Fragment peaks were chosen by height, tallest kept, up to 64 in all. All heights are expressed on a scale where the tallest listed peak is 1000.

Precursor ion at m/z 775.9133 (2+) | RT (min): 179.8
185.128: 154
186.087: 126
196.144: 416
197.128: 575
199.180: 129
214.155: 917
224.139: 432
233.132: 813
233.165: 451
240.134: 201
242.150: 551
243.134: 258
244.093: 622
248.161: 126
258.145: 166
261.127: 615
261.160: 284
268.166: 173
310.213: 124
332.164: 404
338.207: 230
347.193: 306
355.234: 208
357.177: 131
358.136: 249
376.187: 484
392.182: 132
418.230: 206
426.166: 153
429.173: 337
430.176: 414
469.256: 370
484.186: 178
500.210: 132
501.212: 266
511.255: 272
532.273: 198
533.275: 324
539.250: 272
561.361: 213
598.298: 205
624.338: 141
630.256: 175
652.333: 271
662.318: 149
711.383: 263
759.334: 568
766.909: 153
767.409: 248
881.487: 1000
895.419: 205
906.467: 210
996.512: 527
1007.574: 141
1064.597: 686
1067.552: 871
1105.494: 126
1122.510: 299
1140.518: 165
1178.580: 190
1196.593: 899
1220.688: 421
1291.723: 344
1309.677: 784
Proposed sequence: QLIEADGLLEFFR
Estimated probability: 0.99
Also possible: n/a
Formula: C72H111N17O21
Matched intensity: 41%
Cleavages seen: 8 of 12
Protein match: Phosphoenolpyruvate carboxylase (ppc, Q8KBZ2)
Protein positions: 699-711
Organism: Chlorobaculum tepidum
Observed mass: 1549.812 Da
Stretches of unproven order: Q1-L2, G7-L8, F11-R13
Assignments: 881.487 y7, 214.155 a2, 1196.593 y10, 1067.552 y9, 1309.677 y11, 244.093 int ADG, 242.150 b2, 996.512 y8, 224.139 b2-H2O, 469.256 y3, 652.333 b6-H2O, 711.383 y5, 767.409 precursor-H2O(2+)+i, 338.207 b3-NH3, 355.234 b3, 598.298 y4, 1178.580 y10-H2O, 766.909 precursor-H2O(2+), 357.177 int ADGL
Likely also present: M[Oxidation]LAGVGGELFSLLTK/2 at m/z 776.43, with 248.161 y2, 261.127 b2, 332.164 b3, 561.361 y5, 1007.574 y9, 1064.597 y10, 1220.688 y12, 1291.723 y13

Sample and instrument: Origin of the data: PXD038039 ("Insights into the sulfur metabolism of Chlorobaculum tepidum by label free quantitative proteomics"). The sample was obtained from Chlorobaculum tepidum TLS. Protease: trypsin. Fragmented by HCD.